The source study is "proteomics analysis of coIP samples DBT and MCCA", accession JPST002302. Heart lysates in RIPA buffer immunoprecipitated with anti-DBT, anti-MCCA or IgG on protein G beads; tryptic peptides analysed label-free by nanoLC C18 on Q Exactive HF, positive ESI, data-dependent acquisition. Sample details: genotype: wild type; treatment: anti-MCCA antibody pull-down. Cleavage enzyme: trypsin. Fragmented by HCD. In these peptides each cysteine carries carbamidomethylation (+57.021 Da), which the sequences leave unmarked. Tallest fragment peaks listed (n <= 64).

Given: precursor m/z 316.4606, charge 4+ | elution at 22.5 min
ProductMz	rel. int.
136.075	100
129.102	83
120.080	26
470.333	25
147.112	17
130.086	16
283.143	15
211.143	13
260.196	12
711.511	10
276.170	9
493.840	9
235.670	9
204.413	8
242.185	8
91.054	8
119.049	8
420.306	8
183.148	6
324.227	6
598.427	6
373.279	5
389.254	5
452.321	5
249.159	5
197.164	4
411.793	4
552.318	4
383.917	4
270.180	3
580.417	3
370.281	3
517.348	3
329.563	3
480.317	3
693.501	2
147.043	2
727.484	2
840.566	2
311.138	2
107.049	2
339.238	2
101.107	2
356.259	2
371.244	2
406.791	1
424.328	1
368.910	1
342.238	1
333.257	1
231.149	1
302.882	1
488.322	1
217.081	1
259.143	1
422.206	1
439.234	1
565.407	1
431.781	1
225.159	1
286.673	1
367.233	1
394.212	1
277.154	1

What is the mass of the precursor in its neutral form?
1261.813 Da [(m/z − 1.00728) × 4].

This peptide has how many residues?
10 residues in total.

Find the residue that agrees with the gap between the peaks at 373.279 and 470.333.
Difference 97.054, in line with proline (P) (residue mass 97.053).

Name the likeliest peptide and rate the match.
LYFKIKPLLK
Estimated confidence: near certain

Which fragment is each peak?
147.112 = y1; 260.196 = y2; 373.279 = y3; 470.333 = y4; 235.670 = y4++; 598.427 = y5; 711.511 = y6; 356.259 = y6++; 420.306 = y7++; 493.840 = y8++; 329.563 = y8+++; 383.917 = y9+++; 277.154 = b2; 552.318 = b4; 129.102 = y1-H2O; 130.086 = y1-NH3; 242.185 = y2-H2O; 452.321 = y4-H2O; 411.793 = y7-NH3++; 259.143 = b2-H2O; 249.159 = a2; 183.148 = int(PL-CO); 211.143 = int(PL); 276.170 = int(FK); 283.143 = int(YF-CO); 311.138 = int(YF); 324.227 = int(PLL); 339.238 = int(IKP); 370.281 = int(KIK); 389.254 = int(FKI); 439.234 = int(YFK); 517.348 = int(FKIK); 101.107 = immonium K; 120.080 = immonium F; 136.075 = immonium Y

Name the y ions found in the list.
y1, y2, y3, y4, y5, y6, y7, y8 and y9.

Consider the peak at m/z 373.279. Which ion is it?
mz=373.279; ion=y3; description=the last 3 residues (LLK), charge 1+

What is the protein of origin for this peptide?
Myosin-4 (Myh4, Q5SX39), residues 836 to 845; the same sequence is also encoded elsewhere (other genes: 3).